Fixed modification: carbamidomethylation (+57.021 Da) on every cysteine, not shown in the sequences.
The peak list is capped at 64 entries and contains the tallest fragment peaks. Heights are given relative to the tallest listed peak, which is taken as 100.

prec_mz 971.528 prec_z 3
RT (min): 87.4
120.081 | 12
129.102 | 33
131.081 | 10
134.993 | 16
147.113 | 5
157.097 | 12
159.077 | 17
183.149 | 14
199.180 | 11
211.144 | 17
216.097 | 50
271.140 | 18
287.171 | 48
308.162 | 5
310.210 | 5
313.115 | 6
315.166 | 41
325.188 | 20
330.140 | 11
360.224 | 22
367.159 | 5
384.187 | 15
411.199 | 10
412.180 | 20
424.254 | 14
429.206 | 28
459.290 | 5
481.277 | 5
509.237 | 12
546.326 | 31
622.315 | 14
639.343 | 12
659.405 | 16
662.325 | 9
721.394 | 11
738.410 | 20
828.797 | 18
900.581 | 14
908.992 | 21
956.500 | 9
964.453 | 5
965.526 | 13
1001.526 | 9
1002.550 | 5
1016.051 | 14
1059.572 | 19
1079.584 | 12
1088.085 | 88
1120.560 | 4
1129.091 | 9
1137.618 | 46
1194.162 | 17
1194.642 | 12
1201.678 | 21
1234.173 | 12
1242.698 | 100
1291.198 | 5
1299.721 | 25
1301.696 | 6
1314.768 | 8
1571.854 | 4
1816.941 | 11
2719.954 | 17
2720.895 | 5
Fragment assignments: 147.113 (y1), 360.224 (y3), 459.290 (y4), 546.326 (y5), 659.405 (y6), 900.581 (y8), 1201.678 (y10), 1314.768 (y11), 1571.854 (y13), 908.992 (y16++), 965.526 (y17++), 1016.051 (y18++), 1059.572 (y19++), 1088.085 (y20++), 1137.618 (y21++), 1194.162 (y22++), 1242.698 (y23++), 1299.721 (y24++), 159.077 (b2), 216.097 (b3), 315.166 (b4), 429.206 (b5), 639.343 (b7), 738.410 (b8), 129.102 (y1-H2O), 1129.091 (y21-NH3++), 1234.173 (y23-NH3++), 1291.198 (y24-NH3++), 411.199 (b5-H2O), 412.180 (b5-NH3), 509.237 (b6-NH3), 622.315 (b7-NH3), 721.394 (b8-NH3), 1079.584 (b12-NH3), 131.081 (a2), 287.171 (a4), 157.097 (internal-GV), 183.149 (internal-PL-CO), 211.144 (internal-PL), 271.140 (internal-GVN), 310.210 (internal-PLV), 325.188 (internal-NPL), 424.254 (internal-VNPL)
Potential peptides:
- SAGVNPLVGSTLGTSEQIWDKILSVNVK, 99%
Elemental formula: C129H214N34O42; Calculated mass: 2911.5655 Da; Explained intensity: 83%; Source protein: Dehydrogenase/reductase SDR family member 2, mitochondrial (DHRS2, Q13268); Species: Homo sapiens; Measured neutral mass: 2911.562 Da

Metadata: Sample: Homo sapiens. Experimental condition: run type: fraction series; material: ureter tissue; clinical group: healthy; extract: whole tissue protein extract, OFFGel isoelectric focusing prefractionation, tryptic digest; method: Q Exactive, 120 min reversed-phase gradient, DDA; fraction: OFFGel fraction 9. Fragmentation was carried out by HCD.